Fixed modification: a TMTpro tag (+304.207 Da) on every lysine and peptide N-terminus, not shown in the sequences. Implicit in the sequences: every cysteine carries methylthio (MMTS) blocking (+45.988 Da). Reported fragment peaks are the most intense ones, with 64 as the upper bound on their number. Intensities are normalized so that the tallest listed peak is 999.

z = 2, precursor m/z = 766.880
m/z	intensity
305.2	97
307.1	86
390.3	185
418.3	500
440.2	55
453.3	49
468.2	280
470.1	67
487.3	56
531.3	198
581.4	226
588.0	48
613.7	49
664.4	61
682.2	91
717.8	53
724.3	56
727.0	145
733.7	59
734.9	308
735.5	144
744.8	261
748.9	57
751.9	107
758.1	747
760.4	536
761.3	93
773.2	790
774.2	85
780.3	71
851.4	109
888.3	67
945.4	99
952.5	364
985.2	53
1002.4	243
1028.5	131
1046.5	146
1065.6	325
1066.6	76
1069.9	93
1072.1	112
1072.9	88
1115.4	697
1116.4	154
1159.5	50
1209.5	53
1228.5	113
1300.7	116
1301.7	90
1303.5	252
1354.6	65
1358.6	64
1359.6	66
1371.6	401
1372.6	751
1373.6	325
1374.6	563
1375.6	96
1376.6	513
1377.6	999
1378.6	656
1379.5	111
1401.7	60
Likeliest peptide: IINDNATYCR
How sure: 99%
Mods: only the fixed ones
Calculated mass: 1531.7448 Da
Explained intensity: 37%
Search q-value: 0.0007
Protein's organism: Homo sapiens
Precursor neutral mass: 1531.745 Da
Order taken from the database: N5-A6
Peak identities: 773.2 (y6), 758.1 (parent-H2O(2+)), 1115.4 (y9), 760.4 (b4), 418.3 (b1), 1002.4 (y8), 531.3 (b2), 390.3 (a1), 1116.4 (y9 13C), 1046.5 (b7), 1028.5 (b7-H2O), 945.4 (b6), 761.3 (b4 13C), 307.1 (y2-NH3), 774.2 (y6 13C), 888.3 (y7), 470.1 (y3-NH3), 1359.6 (b9 13C), 1358.6 (b9), 985.2 (y8-NH3), 1209.5 (b8)

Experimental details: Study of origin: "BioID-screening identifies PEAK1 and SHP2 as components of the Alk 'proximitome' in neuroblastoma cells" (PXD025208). The sample was prepared from Homo sapiens. Experimental condition: strain: neuroblastoma cell line expressing inducible ALK-BirA*; material: cells; extract: streptavidin pull-down of biotinylated proteins. The digesting enzyme was trypsin. Mass spectrometer: Orbitrap Fusion Lumos. Fragmentation method: CID. MS2 resolution: low (0.5 m/z tolerance).